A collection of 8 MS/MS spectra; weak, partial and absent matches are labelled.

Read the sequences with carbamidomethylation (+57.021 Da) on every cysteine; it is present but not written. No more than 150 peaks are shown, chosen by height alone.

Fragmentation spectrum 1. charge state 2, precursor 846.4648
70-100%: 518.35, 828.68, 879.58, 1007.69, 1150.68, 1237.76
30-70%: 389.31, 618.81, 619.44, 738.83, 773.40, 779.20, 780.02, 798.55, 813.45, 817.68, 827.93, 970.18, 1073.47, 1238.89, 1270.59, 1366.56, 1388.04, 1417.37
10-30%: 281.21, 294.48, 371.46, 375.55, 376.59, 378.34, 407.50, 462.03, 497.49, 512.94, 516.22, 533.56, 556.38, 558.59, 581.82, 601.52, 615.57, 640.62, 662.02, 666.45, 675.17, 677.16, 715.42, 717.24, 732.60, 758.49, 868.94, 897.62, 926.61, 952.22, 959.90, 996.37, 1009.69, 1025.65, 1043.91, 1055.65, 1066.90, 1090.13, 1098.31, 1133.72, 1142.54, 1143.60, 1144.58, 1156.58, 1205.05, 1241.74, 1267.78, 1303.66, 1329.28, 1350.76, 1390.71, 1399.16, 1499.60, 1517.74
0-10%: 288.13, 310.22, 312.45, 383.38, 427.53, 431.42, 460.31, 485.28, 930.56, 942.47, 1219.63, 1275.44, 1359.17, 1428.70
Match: VLLESE[Methyl]QFLTELTR
Probability correct: 0.90
Intensity explained: 33%
Order not fixed by the main ion series: V1-L3, L12-T13
Fragment matches: 389.31 is y3; 518.35 is y4; 619.44 is y5; 732.60 is y6; 879.58 is y7; 1007.69 is y8; 1150.68 is y9; 1237.76 is y10; 1366.56 is y11; 813.45 is b7; 1303.66 is b11; 1517.74 is b13; 715.42 is y6-NH3; 431.42 is y7-H2O²⁺; 1219.63 is y10-H2O; 942.47 is b8-H2O; 1055.65 is b9-H2O; 427.53 is a4; 1238.89 is y10+i

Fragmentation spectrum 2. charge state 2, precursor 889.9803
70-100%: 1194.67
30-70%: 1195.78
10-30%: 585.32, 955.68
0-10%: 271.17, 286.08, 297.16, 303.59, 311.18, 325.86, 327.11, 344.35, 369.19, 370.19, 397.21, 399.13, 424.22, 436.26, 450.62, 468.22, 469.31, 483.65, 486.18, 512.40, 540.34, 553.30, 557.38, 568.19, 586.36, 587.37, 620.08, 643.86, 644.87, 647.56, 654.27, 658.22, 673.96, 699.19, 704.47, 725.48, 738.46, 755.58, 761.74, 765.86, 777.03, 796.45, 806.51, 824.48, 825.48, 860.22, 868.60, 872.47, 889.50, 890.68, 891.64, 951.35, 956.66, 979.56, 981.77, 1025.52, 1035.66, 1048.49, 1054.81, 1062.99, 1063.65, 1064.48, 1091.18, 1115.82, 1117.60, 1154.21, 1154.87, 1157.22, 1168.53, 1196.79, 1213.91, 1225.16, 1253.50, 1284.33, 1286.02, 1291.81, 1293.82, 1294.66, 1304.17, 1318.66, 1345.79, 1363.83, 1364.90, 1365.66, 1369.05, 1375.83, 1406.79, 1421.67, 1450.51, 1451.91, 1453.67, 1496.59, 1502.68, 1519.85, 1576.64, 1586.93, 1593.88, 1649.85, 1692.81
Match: EE[Methyl]AAAVPAAAPDDLALLK
Probability correct: 0.35
Alternatives: anything else (0.65)
Fragment matches: 955.68 is y9; 1194.67 is y12; 1293.82 is y13; 647.56 is y13²⁺; 1649.85 is y17; 486.18 is b5; 585.32 is b6; 824.48 is b9; 673.96 is y14-H2O²⁺; 397.21 is b4-H2O; 468.22 is b5-H2O; 806.51 is b9-H2O; 725.48 is a8; 586.36 is b6+i; 956.66 is y9+i; 1195.78 is y12+i

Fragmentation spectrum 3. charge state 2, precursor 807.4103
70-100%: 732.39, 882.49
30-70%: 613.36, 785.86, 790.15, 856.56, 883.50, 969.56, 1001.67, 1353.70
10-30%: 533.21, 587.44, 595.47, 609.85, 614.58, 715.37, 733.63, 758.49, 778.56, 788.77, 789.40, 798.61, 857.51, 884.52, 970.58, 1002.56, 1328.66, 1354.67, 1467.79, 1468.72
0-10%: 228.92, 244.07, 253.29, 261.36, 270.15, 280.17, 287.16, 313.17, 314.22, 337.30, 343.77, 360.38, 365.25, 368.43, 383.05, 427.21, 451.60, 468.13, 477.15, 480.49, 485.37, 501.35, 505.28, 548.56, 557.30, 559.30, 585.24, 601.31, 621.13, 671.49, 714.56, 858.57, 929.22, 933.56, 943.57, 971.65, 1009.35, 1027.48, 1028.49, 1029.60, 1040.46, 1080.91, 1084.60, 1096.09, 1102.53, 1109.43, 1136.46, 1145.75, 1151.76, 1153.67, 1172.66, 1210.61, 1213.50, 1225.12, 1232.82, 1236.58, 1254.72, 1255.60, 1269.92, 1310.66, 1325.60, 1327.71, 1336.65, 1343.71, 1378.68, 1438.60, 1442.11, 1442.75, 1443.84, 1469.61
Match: unidentified

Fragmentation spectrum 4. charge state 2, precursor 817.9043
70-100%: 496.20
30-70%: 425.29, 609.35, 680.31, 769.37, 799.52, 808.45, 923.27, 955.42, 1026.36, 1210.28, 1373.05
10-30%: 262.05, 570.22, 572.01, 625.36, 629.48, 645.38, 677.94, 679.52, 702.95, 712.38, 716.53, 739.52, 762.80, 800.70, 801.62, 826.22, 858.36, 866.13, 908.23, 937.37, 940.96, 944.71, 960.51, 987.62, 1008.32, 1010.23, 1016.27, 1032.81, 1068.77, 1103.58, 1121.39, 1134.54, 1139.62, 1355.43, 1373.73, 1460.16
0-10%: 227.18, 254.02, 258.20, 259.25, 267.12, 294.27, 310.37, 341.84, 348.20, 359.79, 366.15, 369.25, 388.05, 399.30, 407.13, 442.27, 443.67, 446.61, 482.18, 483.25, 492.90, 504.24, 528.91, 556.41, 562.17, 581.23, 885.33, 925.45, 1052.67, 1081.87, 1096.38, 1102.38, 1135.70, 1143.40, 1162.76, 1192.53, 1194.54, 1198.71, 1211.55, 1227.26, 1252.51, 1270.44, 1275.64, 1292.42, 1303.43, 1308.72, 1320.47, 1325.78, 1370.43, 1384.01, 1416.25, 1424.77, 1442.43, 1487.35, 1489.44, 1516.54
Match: [Delta:H(2)C(2)]-LAVDALAEGGSEAYSR
Probability correct: 0.90
Intensity explained: 55%
Order not fixed by the main ion series: L1-A2, D4-A5, E12-Y14, S15-R16
Fragment matches: 262.05 is y2; 625.36 is y5; 712.38 is y6; 769.37 is y7; 826.22 is y8; 955.42 is y9; 1026.36 is y10; 570.22 is y11²⁺; 1424.77 is y14; 310.37 is b3; 609.35 is b6; 680.31 is b7; 923.27 is b10; 1373.73 is b14; 937.37 is y9-H2O; 1008.32 is y10-H2O; 739.52 is y15-H2O²⁺; 581.23 is a6; 425.29 is b4 or y3; 496.20 is y4 or b5; 1121.39 is b12-H2O or y11-H2O; 1139.62 is b12 or y11; 1210.28 is y12 or b13; 808.45 is precursor-H2O²⁺

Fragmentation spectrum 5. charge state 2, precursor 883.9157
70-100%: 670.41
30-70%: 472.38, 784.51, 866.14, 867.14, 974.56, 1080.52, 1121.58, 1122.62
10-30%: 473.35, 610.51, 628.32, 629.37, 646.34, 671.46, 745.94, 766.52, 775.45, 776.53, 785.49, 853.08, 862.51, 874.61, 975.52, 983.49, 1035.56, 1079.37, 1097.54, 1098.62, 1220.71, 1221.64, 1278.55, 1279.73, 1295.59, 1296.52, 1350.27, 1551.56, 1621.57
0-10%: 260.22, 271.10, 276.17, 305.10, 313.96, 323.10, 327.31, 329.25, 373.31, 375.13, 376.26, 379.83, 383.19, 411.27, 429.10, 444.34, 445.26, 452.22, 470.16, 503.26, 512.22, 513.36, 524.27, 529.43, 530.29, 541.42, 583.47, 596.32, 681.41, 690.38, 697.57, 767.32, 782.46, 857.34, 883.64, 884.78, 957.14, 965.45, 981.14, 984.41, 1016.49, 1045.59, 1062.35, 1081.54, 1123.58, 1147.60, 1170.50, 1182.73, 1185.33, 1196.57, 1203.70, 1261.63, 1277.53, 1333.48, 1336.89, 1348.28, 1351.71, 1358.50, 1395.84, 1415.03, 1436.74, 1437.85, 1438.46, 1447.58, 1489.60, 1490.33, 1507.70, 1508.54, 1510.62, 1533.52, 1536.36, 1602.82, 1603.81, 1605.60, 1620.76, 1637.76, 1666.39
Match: TDNSEVFW[Trp->Kynurenin]NPTPDIK
Probability correct: 0.90
Intensity explained: 61%
Order not fixed by the main ion series: T1-N3, S4-E5, P10-T11, P12-D13
Fragment matches: 260.22 is y2; 472.38 is y4; 670.41 is y6; 784.51 is y7; 974.56 is y8; 1121.58 is y9; 1220.71 is y10; 1436.74 is y12; 646.34 is b6; 983.49 is b8; 1097.54 is b9; 1295.59 is b11; 1507.70 is b13; 1620.76 is b14; 766.52 is y7-H2O; 1203.70 is y10-NH3; 628.32 is b6-H2O; 775.45 is b7-H2O; 965.45 is b8-H2O; 1080.52 is b9-NH3; 1277.53 is b11-H2O; 1278.55 is b11-NH3; 1489.60 is b13-H2O; 1602.82 is b14-H2O; 1603.81 is b14-NH3; 473.35 is y4+i; 671.46 is y6+i; 767.32 is y7-H2O+i; 785.49 is y7+i; 975.52 is y8+i; 984.41 is b8+i; 1081.54 is b9-NH3+i; 1098.62 is b9+i; 1122.62 is y9+i; 1221.64 is y10+i; 1279.73 is b11-NH3+i; 1296.52 is b11+i; 1437.85 is y12+i; 1508.54 is b13+i; 1621.57 is b14+i

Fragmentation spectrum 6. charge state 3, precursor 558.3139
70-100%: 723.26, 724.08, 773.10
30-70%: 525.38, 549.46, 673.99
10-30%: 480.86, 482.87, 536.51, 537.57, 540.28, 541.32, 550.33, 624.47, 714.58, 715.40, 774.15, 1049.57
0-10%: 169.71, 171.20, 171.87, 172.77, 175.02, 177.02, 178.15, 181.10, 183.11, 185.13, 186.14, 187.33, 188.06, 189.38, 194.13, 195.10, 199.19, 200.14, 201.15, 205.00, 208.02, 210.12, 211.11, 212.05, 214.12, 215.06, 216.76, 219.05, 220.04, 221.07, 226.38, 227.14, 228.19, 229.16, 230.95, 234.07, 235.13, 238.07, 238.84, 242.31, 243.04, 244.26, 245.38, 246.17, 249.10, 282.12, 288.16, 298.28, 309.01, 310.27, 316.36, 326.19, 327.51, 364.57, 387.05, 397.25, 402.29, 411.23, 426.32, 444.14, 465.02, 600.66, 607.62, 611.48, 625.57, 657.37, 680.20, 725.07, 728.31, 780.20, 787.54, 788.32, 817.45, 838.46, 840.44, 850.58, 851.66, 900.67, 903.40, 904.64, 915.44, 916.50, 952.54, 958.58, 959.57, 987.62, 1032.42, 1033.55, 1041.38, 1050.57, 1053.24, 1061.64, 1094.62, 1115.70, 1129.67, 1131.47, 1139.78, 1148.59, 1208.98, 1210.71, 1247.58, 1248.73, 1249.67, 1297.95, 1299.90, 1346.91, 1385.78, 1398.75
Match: KVVVVVPNEEDW[Trp->Kynurenin]KK
Probability correct: 0.85
Alternatives: anything else (0.15)
Intensity explained: 43%
Order not fixed by the main ion series: P7-N8, E9-K14
Fragment matches: 838.46 is y6; 1049.57 is y8; 673.99 is y11²⁺; 723.26 is y12²⁺; 773.10 is y13²⁺; 228.19 is b2; 426.32 is b4; 714.58 is y12-H2O²⁺; 310.27 is b3-NH3; 817.45 is b8-H2O; 482.87 is b9²⁺ or y12³⁺; 525.38 is b5 or y8²⁺; 624.47 is b6 or y10²⁺; 1050.57 is y8+i

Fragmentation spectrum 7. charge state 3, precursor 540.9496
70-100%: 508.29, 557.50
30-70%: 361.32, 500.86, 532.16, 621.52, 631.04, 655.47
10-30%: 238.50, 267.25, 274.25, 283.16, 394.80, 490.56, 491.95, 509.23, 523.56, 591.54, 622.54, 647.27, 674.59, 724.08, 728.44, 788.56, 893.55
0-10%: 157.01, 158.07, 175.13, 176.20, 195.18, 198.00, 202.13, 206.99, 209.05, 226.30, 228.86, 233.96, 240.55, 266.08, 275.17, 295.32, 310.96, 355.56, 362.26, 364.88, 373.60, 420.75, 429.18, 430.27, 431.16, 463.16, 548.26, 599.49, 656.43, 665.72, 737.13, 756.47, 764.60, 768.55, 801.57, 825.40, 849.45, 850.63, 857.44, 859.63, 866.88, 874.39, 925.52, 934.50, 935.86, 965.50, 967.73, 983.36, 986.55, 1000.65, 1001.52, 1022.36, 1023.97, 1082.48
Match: QRSQVEEE[Methyl]LFSVR
Probability correct: 0.90
Intensity explained: 60%
Order not fixed by the main ion series: Q1-V5
Fragment matches: 175.13 is y1; 274.25 is y2; 361.32 is y3; 508.29 is y4; 621.52 is y5; 764.60 is y6; 893.55 is y7; 599.49 is b5; 728.44 is b6; 364.88 is b6²⁺; 857.44 is b7; 429.18 is b7²⁺; 1000.65 is b8; 500.86 is b8²⁺; 557.50 is b9²⁺; 631.04 is b10²⁺; 674.59 is b11²⁺; 724.08 is b12²⁺; 267.25 is b2-H2O; 491.95 is b8-H2O²⁺; 548.26 is b9-H2O²⁺; 362.26 is y3+i; 509.23 is y4+i; 622.54 is y5+i; 1001.52 is b8+i

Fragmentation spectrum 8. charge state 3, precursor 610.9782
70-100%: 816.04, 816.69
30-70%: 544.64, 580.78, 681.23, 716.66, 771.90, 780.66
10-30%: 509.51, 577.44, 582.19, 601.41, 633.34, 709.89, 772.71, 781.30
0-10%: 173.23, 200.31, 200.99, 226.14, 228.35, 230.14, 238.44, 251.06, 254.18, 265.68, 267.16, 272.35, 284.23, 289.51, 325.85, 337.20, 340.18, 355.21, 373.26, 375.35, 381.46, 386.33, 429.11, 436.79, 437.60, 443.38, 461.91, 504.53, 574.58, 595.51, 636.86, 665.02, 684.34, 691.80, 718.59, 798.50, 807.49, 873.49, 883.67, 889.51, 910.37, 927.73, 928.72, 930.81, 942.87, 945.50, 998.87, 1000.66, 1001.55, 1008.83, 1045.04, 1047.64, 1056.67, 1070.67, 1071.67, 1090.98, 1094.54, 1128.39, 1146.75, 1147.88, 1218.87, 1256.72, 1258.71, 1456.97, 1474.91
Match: SLAQAEAE[Methyl]KQKEEAER
Probability correct: 0.80
Alternatives: SLAQAE[Methyl]AEKQKEEAER (0.05)
Positional isomers that this scan does not fully resolve.
Fragment matches for the leading candidate: 375.35 is y3; 633.34 is y5; 381.46 is y6²⁺; 889.51 is y7; 509.51 is y8²⁺; 580.78 is y9²⁺; 681.23 is y11²⁺; 716.66 is y12²⁺; 780.66 is y13²⁺; 816.04 is y14²⁺; 544.64 is y14³⁺; 254.18 is b3-H2O; 504.53 is y4 or b14-NH3³⁺; 582.19 is y15³⁺ or b6-H2O

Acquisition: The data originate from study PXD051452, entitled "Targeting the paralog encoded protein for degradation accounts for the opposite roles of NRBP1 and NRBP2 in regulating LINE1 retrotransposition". organism=Homo sapiens. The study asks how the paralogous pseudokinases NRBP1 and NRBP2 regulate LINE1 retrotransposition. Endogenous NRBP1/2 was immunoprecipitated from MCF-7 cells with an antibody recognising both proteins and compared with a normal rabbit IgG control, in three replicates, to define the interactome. The proteins were cleaved with trypsin. Fragment masses are of low resolution, good to about 0.5 m/z.